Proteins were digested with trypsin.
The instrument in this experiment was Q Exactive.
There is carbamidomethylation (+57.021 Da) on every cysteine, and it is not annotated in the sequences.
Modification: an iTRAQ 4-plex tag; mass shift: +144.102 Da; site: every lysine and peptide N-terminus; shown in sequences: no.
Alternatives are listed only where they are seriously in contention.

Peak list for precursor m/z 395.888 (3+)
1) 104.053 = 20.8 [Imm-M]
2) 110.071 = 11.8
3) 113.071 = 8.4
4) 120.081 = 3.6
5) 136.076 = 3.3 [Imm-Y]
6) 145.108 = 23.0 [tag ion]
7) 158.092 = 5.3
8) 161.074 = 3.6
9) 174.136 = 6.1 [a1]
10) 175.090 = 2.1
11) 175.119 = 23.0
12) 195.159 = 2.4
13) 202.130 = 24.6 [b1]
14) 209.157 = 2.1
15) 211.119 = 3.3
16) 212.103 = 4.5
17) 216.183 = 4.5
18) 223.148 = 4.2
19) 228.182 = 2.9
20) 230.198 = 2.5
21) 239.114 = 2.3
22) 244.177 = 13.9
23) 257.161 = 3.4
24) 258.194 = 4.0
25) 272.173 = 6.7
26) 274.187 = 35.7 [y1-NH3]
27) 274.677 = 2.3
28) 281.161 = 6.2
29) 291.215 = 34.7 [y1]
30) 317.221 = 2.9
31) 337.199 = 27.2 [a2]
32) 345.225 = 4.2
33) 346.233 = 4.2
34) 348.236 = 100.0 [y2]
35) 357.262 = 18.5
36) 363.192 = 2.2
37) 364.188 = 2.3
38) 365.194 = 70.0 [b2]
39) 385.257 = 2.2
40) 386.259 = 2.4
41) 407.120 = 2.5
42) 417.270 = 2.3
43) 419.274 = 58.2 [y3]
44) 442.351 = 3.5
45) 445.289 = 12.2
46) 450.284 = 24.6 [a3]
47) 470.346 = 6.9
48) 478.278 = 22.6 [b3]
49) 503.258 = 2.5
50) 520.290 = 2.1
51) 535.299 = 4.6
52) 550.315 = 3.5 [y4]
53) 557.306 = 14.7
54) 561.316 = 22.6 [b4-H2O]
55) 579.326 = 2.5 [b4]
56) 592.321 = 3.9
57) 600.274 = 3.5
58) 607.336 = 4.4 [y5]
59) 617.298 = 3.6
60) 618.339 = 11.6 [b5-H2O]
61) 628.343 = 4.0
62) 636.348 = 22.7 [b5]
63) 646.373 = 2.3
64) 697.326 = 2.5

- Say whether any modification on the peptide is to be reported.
  The answer is no.

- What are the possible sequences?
  GYLTGMAGK (secure)